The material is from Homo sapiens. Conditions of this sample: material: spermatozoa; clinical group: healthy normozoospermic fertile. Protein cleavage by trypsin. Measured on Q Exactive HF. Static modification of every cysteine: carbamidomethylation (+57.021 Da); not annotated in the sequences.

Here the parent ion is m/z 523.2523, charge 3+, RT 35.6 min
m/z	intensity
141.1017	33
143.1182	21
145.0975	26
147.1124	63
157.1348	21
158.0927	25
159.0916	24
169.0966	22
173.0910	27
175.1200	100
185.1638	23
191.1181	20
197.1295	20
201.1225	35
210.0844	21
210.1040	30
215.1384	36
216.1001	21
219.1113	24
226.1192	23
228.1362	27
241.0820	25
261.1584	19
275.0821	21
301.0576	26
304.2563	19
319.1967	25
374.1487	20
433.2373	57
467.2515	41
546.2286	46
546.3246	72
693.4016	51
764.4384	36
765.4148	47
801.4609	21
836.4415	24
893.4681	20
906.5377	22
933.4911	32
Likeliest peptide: TACNVEEAFINTAK
Posterior probability: 99%
PTMs: only the fixed ones
Elemental formula: C66H106N18O24S
Theoretical neutral mass: 1566.7348 Da
Precursor error: +0.2 ppm
Intensity explained: 38%
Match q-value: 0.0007
From protein: Ras-related protein Rab-2B (RAB2B, Q8WUD1)
Location: 152-165
Protein's organism: Homo sapiens
Matched peaks:
- 546.3246: y5
- 147.1124: y1
- 433.2373: y4
- 693.4016: y6
- 546.2286: b5
- 764.4384: y7
- 201.1225: y2-NH3
- 173.0910: b2
- 145.0975: a2
- 319.1967: y3
- 893.4681: y8
- 374.1487: CNV internal